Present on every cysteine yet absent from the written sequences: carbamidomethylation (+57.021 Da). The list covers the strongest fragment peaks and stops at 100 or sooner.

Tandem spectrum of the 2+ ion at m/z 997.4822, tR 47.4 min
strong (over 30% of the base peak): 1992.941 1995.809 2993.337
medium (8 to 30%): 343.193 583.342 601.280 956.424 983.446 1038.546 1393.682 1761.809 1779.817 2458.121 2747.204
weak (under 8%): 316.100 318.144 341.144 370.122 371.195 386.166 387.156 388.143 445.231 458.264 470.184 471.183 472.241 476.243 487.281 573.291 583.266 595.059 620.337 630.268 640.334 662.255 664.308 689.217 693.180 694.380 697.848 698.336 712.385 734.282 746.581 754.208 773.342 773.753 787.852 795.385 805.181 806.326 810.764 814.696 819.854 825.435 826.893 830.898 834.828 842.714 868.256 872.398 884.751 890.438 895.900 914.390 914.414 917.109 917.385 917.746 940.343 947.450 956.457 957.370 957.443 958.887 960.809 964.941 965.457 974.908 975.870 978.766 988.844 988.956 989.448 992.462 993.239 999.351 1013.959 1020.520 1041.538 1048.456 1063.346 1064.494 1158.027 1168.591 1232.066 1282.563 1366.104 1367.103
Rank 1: TLQEEPEEPQTEPELPK
Reliability: 99%
Elemental formula: C86H136N20O34 | Calculated mass: 1992.9528 Da | Bond coverage: 8 of 16 | Stretches of unproven order: T1-L2, P9-T11, P13-K17
What each peak is:
ion	m/z
b_3+	343.193
b_4+	472.241
b_5-H2O+	583.266
y_5+	583.342
b_5+	601.280
y_6-H2O+	694.380
b_6+	698.336
y_6+	712.385
b_8+	956.424
precursor-NH3++	988.956
y_9-H2O+	1020.520
y_9+	1038.546
b_11+	1282.563
y_12+	1393.682
y_15-H2O+	1761.809
y_15+	1779.817

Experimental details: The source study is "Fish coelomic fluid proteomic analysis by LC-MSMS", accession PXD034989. Cleaved with trypsin. Run on timsTOF Pro.